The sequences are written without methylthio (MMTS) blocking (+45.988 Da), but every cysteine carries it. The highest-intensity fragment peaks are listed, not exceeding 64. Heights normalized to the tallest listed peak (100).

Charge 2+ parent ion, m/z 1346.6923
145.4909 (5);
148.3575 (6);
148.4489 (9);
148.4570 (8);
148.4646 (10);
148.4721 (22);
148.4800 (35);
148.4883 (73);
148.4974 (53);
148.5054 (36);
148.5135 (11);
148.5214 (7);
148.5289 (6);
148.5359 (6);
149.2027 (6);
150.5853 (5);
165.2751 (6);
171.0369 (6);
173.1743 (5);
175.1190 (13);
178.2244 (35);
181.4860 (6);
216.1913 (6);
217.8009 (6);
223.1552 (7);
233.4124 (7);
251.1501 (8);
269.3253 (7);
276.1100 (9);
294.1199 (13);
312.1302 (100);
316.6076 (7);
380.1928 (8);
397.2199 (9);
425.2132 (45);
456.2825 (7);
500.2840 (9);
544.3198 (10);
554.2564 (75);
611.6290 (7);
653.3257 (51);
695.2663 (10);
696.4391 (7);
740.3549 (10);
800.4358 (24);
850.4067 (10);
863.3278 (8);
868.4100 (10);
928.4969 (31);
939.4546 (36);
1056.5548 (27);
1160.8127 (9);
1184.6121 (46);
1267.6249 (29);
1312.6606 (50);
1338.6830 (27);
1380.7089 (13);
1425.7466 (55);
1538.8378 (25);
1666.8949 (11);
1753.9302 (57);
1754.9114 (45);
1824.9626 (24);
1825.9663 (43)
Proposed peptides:
1) SSHIEVSQASQLLQQQQQQQQLR 99%
Calculated mass: 2691.3689 Da | Error: +0.4 ppm | Share of listed intensity explained: 61% | Backbone bonds with an ion: 17 of 22 | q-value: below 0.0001 | From protein: Nuclear receptor corepressor 1 (Ncor1, Q5RIM6) | Species: Mus musculus | Precursor neutral mass: 2691.370 Da
Fragment ions:
mz,ion
175.1190,y1
223.1552,internal HI-CO
251.1501,internal HI
294.1199,b3-H2O
312.1302,b3
380.1928,internal HIE
397.2199,a4
425.2132,b4
544.3198,y4
554.2564,b5
653.3257,b6
740.3549,b7
800.4358,y6
850.4067,b8-H2O
868.4100,b8
928.4969,y7
939.4546,b9
1056.5548,y8
1184.6121,y9
1267.6249,b12
1312.6606,y10
1380.7089,b13
1425.7466,y11
1538.8378,y12
1666.8949,y13
1753.9302,y14
1824.9626,y15
1825.9663,y15 isotope

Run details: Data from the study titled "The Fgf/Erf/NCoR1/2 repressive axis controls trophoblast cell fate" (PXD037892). Biological source: Mus musculus. Sample details: strain: TSGFP trophoblast stem cell line; material: trophoblast stem cells; genotype: Tbl1x-3xFlag overexpression; treatment: PD0325901; dose: 3 µM; extract: anti-FLAG co-immunoprecipitation of nuclear extract, on-bead digest; method: Orbitrap Fusion Lumos. The digestion used trypsin. How were the ions fragmented? By HCD.